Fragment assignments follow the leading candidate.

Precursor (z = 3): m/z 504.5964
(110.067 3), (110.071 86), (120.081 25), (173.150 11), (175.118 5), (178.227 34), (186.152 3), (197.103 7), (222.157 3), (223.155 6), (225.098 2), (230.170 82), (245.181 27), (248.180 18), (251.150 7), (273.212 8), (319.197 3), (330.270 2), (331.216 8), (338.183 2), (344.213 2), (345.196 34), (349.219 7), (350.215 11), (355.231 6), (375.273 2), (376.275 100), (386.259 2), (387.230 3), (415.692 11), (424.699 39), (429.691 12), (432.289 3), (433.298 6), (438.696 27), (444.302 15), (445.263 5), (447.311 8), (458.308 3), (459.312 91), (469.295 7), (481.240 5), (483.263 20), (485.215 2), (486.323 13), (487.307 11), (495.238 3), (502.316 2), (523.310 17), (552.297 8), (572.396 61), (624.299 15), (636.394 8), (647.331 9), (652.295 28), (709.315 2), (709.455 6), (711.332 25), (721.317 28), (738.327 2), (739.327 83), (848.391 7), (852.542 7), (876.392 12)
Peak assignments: 110.071: imm. H, 120.081: imm. F, 197.103: int. SH-CO, 223.155: int. HL-CO, 225.098: int. SH, 230.170: cleaved tag, 251.150: int. HL, 338.183: int. SHL, 345.196: b1, 355.231: y4-CH4SO^2+, 376.275: y1, 387.230: y4^2+, 429.691: b5-H2O^2+, 438.696: b5^2+, 459.312: y2-CH4SO, 483.263: p-CH4SO^3+, 485.215: int. SHLM[Oxidation], 495.238: b6^2+, 523.310: y2, 572.396: y3-CH4SO, 624.299: a3, 636.394: y3, 652.295: b3, 709.455: y4-CH4SO, 711.332: a4, 721.317: b4-H2O, 739.327: b4, 848.391: a5, 876.392: b5
Likeliest peptide: [TMT6plex]-N[Deamidated]C[Carbamidomethyl]FSHLM[Oxidation]K[TMT6plex], almost certain
PTMs: a TMT 6/10/11-plex tag on the N-terminus, deamidation on N1, carbamidomethylation on C2, oxidation on M7 and a TMT 6/10/11-plex tag on K8 | Formula: C60[13C]8H108N14[15N]2O18S2 | Calculated monoisotopic mass: 1510.7678 Da | Mass error: -0.3 ppm | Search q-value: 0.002 | From protein: Mannose-6-phosphate isomerase (Mpi, Q68FX1) | Position in protein: 196-203 | Measured neutral mass: 1510.767 Da | Order not fixed by the main ion series: C2-F3

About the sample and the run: This one is from Rattus norvegicus. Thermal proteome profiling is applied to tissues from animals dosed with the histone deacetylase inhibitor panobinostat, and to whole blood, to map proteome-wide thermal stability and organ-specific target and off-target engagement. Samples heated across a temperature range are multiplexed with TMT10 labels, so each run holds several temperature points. The protein sample was treated with trypsin for digestion. Setup: Q Exactive, HCD.